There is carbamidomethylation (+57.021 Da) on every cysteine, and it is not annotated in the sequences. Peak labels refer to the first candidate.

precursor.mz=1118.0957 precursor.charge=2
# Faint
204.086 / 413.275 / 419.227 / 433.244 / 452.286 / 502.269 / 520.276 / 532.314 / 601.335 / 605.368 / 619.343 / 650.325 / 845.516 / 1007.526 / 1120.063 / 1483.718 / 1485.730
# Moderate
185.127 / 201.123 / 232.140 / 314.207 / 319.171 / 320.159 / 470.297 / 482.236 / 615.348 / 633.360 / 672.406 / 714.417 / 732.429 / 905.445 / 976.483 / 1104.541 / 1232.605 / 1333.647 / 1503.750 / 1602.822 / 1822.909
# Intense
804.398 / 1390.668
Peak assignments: 232.140 y2 +GR | 319.171 y3 +S | 482.236 y4 +Y | 650.325 y6 +PA | 804.398 y8 +PG | 905.445 y9 +T | 976.483 y10 +A | 1104.541 y11 +Q | 1232.605 y12 +Q | 1333.647 y13 +T | 1390.668 y14 +G | 1503.750 y15 +I | 1602.822 y16 +V | 1822.909 y18 +GY | 201.123 b2 +SL | 314.207 b3 +I | 413.275 b4 +V | 470.297 b5 +G | 633.360 b6 +Y | 732.429 b7 +V | 845.516 b8 +I | 1485.730 y15-18 | 452.286 b5-18 | 615.348 b6-18 | 714.417 b7-18 | 605.368 a6 | 320.159 int VGY | 419.227 int VGYV | 433.244 int IVGY
Rank 1: SLIVGYVIGTQQATPGPAYSGR (confidence 99%)
Formula: C100H159N27O31
Backbone bonds with an ion: 17 of 21
Organism: Homo sapiens
Neutral mass: 2234.177 Da

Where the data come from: Source species: Homo sapiens. Experimental condition: material: breast tumour tissue (FFPE) spiked with super-SILAC mix. Fragmentation technique: HCD.